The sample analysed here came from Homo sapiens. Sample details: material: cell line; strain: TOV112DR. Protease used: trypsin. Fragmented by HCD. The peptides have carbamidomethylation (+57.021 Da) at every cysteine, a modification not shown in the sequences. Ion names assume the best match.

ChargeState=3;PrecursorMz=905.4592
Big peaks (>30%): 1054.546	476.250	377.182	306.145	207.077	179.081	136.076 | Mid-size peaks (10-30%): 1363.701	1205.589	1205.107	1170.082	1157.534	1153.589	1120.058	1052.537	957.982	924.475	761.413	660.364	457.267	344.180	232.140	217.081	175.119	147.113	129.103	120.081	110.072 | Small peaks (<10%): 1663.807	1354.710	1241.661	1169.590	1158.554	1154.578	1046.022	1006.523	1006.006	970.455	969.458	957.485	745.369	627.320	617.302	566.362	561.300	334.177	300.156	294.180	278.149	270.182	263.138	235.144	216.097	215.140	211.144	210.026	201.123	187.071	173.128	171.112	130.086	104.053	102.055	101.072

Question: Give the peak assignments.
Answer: y_1 +R at 175.119 | y_2 +G at 232.140 | y_5 +TLD at 561.300 | y_6 +V at 660.364 | y_7 +T at 761.413 | y_8 +Y at 924.475 | y_10 +GA at 1052.537 | y_11 +T at 1153.589 | y_13 +PL at 1363.701 | y_16 +GDQ at 1663.807 | y_18(2+) +HI at 957.485 | y_19(2+) +P at 1006.006 | y_20(2+) +P at 1054.546 | y_21(2+) +M at 1120.058 | y_22(2+) +V at 1169.590 | y_23(2+) +A at 1205.107 | b_1 +(carb)-Y at 207.077 | b_2 +V at 306.145 | b_3 +A at 377.182 | b_4 +V at 476.250 | y_20-NH3(2+) at 1046.022 | b_11-H2O at 1205.589 | a_1 at 179.081 | a_2 at 278.149 | int. VA at 171.112 | int. TV-CO at 173.128 | int. TV at 201.123 | int. PL at 211.144 | int. LT at 215.140 | int. VAV at 270.182 | int. PPHIGD at 617.302 | imm Q at 101.072 | imm M at 104.053 | imm H at 110.072 | imm Y at 136.076 | y_18(2+) iso1 at 957.982 | y_22(2+) iso1 at 1170.082

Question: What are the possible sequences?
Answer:
* (carb)-YVAVMPPHIGDQPLTGAYTVTLDGR | near certain

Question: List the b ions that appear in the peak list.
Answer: b1, b2, b3 and b4.